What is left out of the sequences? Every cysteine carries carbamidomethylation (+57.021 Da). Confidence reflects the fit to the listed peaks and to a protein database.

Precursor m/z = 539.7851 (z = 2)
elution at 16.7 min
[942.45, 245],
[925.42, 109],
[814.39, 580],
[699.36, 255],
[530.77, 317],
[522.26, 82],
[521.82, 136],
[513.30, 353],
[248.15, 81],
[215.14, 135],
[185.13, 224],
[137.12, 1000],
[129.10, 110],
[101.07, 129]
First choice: K(+8.01)QDADSLQR(+10.01), 99%
Mods: a heavy SILAC label on K1 and a heavy SILAC label on R9
Theoretical neutral mass: 1077.5534 Da
Mass error: +2.1 ppm
Share of listed intensity explained: 61%
Backbone bonds with an ion: 5 of 8
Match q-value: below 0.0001
Observed mass: 1077.556 Da
Order taken from the database: A4-D5, S6-Q8
Peak annotations: y(1) (185.13), y(4) (513.30), y(6) (699.36), y(7) (814.39), y(8) (942.45), y(8)-NH3 (925.42), b(2)-NH3 (248.15), parent-H2O^2 (530.77), imm(Q) (101.07)

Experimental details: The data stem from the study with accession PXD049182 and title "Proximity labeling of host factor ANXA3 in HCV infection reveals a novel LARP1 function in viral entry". Sample details: organism: Homo sapiens; hepatitis C virus; strain: Huh7.5; material: cell lysate streptavidin pull-down; extract: biotinylated proteins, streptavidin enrichment, in-gel trypsin digest. The sample was digested using trypsin. Spectra from Q Exactive, fragmentation method HCD.